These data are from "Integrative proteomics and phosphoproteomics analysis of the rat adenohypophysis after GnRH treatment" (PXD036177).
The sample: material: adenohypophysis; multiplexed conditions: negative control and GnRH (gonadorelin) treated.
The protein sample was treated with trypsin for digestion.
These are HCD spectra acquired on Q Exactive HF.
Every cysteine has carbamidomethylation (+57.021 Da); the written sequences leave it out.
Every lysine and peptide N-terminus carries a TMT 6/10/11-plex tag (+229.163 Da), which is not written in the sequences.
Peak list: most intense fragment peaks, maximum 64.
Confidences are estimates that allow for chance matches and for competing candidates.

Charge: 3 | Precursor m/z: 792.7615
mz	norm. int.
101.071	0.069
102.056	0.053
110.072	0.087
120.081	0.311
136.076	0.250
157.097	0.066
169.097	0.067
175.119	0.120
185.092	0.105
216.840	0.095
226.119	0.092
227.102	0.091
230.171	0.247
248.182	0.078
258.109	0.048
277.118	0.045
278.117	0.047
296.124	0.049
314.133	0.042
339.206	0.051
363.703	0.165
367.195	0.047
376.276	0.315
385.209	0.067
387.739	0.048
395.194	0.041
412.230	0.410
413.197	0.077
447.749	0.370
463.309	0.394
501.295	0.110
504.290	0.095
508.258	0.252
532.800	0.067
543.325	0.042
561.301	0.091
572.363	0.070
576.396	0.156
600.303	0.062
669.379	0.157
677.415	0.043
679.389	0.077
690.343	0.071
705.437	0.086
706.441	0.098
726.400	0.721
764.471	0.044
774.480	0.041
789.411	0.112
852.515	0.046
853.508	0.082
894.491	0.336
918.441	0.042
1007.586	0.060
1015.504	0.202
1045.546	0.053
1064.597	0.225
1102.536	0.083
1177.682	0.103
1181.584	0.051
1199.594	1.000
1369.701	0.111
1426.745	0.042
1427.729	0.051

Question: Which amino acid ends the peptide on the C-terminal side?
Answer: R, arginine.

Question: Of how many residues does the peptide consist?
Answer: It contains 22 residues.

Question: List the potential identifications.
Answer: AEAPAGPALGLPSPEVESGLER (99%)

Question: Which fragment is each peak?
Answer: 175.119 (y1); 561.301 (y5); 690.343 (y6); 789.411 (y7); 1015.504 (y9); 508.258 (y9++); 1102.536 (y10); 1199.594 (y11); 600.303 (y11++); 1369.701 (y13); 669.379 (b5); 726.400 (b6); 894.491 (b8); 1064.597 (b10); 1177.682 (b11); 1181.584 (y11-H2O); 157.097 (PS-CO internal); 169.097 (AP internal); 185.092 (PS internal); 226.119 (PAG internal); 227.102 (PE internal); 296.124 (SPE-H2O internal); 314.133 (SPE internal); 339.206 (GPAL internal); 102.056 (E immonium); 230.171 (tag ion)

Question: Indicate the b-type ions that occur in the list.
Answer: b5, b6, b8, b10 and b11.

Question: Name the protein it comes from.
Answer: Nuclear cap-binding protein subunit 3 (Ncbp3, D3ZXL5), residues 13 to 34.